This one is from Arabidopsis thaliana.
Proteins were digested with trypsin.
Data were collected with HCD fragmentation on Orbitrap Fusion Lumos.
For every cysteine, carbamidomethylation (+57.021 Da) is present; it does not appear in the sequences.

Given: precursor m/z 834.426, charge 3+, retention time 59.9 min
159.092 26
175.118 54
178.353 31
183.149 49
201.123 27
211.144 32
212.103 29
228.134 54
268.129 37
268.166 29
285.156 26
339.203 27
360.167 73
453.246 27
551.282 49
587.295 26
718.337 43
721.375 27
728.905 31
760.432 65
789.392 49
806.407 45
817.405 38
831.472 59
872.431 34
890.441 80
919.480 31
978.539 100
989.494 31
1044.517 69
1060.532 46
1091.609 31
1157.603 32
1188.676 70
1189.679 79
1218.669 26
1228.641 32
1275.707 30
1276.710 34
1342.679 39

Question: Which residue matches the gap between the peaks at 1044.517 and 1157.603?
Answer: That is a gap of 113.086, so it matches leucine or isoleucine (L/I) (residue mass 113.084).

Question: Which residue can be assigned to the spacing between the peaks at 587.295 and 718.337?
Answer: They sit 131.042 apart, and that matches methionine (M) (residue mass 131.040).

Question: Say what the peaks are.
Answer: {"int. PGL": 268.166, "int. ANV": 285.156, "int. PGLA": 339.203, "y3": 360.167, "int. PGLAN": 453.246, "y5": 587.295, "y6": 718.337, "b13++": 721.375, "b6": 789.392, "y7": 817.405, "b7-H2O": 872.431, "b7": 890.441, "y9": 989.494, "b9": 1044.517, "y10": 1060.532, "b10": 1157.603, "b11": 1228.641, "b12": 1342.679}

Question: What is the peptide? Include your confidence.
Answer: FRQDIETPGLANVAATVMNLHGF [almost certain, 99%]

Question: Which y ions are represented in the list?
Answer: y3, y5, y6, y7, y9 and y10.

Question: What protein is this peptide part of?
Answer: Probable 2,3-bisphosphoglycerate-independent phosphoglycerate mutase 2 (PGM2, Q9M9K1), residues 522 to 544 (other genes whose proteins hold it: 1).

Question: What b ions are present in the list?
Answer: b6, b7, b9, b10, b11, b12 and b13.